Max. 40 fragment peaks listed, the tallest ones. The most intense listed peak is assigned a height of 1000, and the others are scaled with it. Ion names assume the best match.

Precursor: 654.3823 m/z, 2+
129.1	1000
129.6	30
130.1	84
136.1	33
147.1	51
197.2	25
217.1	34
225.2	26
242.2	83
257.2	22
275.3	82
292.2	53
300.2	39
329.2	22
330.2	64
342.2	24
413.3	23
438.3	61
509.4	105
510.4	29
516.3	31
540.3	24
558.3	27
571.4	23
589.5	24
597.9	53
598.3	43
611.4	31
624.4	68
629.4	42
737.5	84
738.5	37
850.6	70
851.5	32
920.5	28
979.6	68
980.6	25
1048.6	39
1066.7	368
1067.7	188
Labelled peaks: 147.1 is y1, 275.3 is y2, 438.3 is y3, 509.4 is y4, 624.4 is y5, 737.5 is y6, 850.6 is y7, 979.6 is y8, 1066.7 is y9, 597.9 is y10 2+, 242.2 is b2, 329.2 is b3, 571.4 is b5, 129.1 is y1-H2O, 257.2 is y2-H2O, 1048.6 is y9-H2O, 225.2 is b2-NH3, 136.1 is Y immonium, 510.4 is y4 isotope, 738.5 is y6 isotope, 851.5 is y7 isotope, 980.6 is y8 isotope, 1067.7 is y9 isotope
First choice: LKSEILDAYKK (firm)
Molecular formula: C60H102N14O18
Calculated mass: 1306.7497 Da
Intensity explained: 80%
Backbone bonds with an ion: 10 of 10
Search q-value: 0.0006
Precursor neutral mass: 1306.750 Da
Order not shown by the fragments: none

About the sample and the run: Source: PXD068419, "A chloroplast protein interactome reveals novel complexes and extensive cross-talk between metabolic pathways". The biological material was derived from Chlamydomonas reinhardtii. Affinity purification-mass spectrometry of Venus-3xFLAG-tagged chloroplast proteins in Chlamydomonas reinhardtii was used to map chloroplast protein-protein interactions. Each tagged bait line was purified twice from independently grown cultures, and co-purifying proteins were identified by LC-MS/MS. Conditions of this sample: material: cells; genotype: expressing Venus-3xFLAG-tagged chloroplast protein; treatment: anti-FLAG affinity purification; medium: TP medium, air bubbling, 150 umol photons m-2 s-1 light; extract: FLAG pull-down eluate, in-gel tryptic digest. enzyme=trypsin. Measurements were performed with Orbitrap Fusion Lumos as the instrument. Fragments were measured at unit resolution, so match them within 0.5 m/z.